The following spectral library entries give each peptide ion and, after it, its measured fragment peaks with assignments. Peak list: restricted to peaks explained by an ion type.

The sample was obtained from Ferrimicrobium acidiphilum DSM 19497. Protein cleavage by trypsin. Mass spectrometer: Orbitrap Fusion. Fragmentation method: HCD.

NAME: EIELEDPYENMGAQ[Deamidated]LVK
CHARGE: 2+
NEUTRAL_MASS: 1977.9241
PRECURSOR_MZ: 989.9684
1. 215.139 [14] = a2
2. 225.123 [11] = b2-H2O
3. 243.134 [19] = b2
4. 245.077 [2] = int(ED)
5. 246.180 [3] = y2
6. 354.166 [21] = b3-H2O
7. 358.162 [6] = int(LED)
8. 359.265 [3] = y3
9. 372.177 [30] = b3
10. 390.167 [2] = int(PYE)
11. 457.267 [2] = a4
12. 467.251 [9] = b4-H2O
13. 485.261 [9] = b4
14. 487.204 [7] = int(ELED)
15. 488.309 [3] = y4
16. 504.210 [2] = int(PYEN)
17. 559.350 [2] = y5
18. 586.310 [3] = a5
19. 596.294 [3] = b5-H2O
20. 614.305 [8] = b5
21. 616.369 [9] = y6
22. 625.808 [8] = y11++
23. 683.323 [6] = y12++
24. 711.324 [3] = b6-H2O
25. 729.333 [8] = b6
26. 747.414 [6] = y7
27. 804.392 [2] = y14++
28. 861.453 [14] = y8
29. 868.904 [2] = y15++
30. 869.407 [3] = y15++ isotope
31. 1118.496 [2] = b9
32. 1153.554 [7] = y10
33. 1233.580 [3] = y11-NH3
34. 1250.612 [100] = y11
35. 1347.613 [2] = y12-H2O
36. 1348.598 [4] = y12-NH3
37. 1365.638 [60] = y12
38. 1476.671 [4] = y13-H2O
39. 1477.677 [4] = y13-H2O isotope
40. 1494.683 [31] = y13
41. 1607.766 [13] = y14
42. 1620.693 [1] = b14
43. 1736.803 [6] = y15
Posterior probability: 0.99

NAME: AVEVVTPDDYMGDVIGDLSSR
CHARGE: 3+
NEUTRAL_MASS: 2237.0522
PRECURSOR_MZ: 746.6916
1. 171.113 [14] = b2
2. 300.155 [23] = b3
3. 349.183 [8] = y3
4. 399.224 [37] = b4
5. 462.268 [21] = y4
6. 498.298 [14] = b5
7. 577.297 [16] = y5
8. 599.340 [19] = b6
9. 634.317 [100] = y6
10. 820.367 [26] = y15++
11. 846.470 [11] = y8
12. 870.899 [12] = y16++
13. 871.398 [24] = y16++ isotope
14. 926.447 [8] = b9
15. 961.503 [10] = y9
16. 1018.518 [43] = y10
17. 1089.508 [14] = b10
18. 1149.565 [15] = y11
19. 1392.616 [12] = b13
20. 1491.685 [9] = b14
Posterior probability: 0.99

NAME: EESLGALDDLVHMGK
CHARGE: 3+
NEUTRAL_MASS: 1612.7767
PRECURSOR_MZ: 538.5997
1. 173.129 [21] = int(SL-CO)
2. 201.123 [10] = int(SL)
3. 231.099 [20] = a2
4. 242.152 [11] = int(LGA)
5. 328.114 [16] = b3-H2O
6. 335.176 [16] = y3
7. 400.211 [12] = y7++
8. 457.726 [16] = y8++
9. 472.233 [26] = y4
10. 514.268 [42] = y9++
11. 549.787 [11] = y10++
12. 571.303 [22] = y5
13. 578.296 [100] = y11++
14. 634.836 [14] = y12++
15. 678.349 [13] = y13++
16. 684.387 [13] = y6
17. 799.418 [22] = y7
18. 914.445 [58] = y8
19. 1027.528 [29] = y9
20. 1155.585 [13] = y11
Posterior probability: 0.99

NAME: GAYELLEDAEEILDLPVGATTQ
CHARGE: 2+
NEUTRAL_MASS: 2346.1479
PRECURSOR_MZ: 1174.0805
1. 248.124 [14] = y2
2. 254.148 [5] = int(PVG)
3. 325.189 [6] = int(PVGA)
4. 477.233 [12] = y5
5. 647.338 [8] = b6
6. 655.354 [7] = y7-H2O
7. 673.355 [100] = y7
8. 776.382 [10] = b7
9. 786.437 [18] = y8
10. 901.470 [8] = y9
11. 962.447 [10] = b9
12. 1014.544 [16] = y10
13. 1091.500 [14] = b10
14. 1220.536 [14] = b11
15. 1315.611 [7] = b12-H2O
16. 1333.601 [12] = b12
17. 1561.729 [13] = b14
Posterior probability: 0.99